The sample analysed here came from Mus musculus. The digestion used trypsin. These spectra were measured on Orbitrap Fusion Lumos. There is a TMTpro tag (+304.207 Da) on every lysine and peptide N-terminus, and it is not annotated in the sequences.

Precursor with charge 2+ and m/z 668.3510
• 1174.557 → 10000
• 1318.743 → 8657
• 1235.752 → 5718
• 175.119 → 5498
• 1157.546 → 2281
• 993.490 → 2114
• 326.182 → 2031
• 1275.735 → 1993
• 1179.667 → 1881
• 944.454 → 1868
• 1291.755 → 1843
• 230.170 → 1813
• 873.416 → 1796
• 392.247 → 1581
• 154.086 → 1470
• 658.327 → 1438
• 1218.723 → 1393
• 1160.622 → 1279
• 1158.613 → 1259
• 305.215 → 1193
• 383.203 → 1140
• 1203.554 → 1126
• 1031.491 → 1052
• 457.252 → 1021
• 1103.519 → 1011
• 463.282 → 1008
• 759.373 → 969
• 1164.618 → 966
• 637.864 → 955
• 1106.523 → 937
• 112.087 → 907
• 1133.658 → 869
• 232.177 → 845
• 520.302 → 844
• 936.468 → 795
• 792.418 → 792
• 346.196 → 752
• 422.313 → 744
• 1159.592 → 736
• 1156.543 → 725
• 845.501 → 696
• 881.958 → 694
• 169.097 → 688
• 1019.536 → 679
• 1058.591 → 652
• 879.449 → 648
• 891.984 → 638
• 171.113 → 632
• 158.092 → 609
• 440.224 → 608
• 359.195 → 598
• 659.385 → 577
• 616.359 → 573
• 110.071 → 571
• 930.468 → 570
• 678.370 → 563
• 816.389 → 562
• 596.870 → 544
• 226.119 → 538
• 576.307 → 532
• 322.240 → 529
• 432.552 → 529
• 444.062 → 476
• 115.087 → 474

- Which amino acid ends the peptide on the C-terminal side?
  Arginine, R.

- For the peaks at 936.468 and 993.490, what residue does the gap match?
  The distance between the peaks is 57.022, which fits the residue mass of glycine (G), 57.021.

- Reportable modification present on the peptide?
  Modifications to report: none.

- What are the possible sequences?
  SAGGTGGSGGPAR [very strong]

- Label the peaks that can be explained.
  175.12 y1
457.25 y5
658.33 y8
759.37 y9
816.39 y10
873.42 y11
944.45 y12
392.25 b1
463.28 b2
520.30 b3
678.37 b5
792.42 b7
879.45 b8
936.47 b9
993.49 b10
158.09 y1-NH3
326.18 y3-NH3
383.20 y4-NH3
440.22 y5-NH3
226.12 GPA internal
112.09 Imm-R-NH3
305.22 tag ion

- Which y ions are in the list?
  y1, y5, y8, y9, y10, y11 and y12.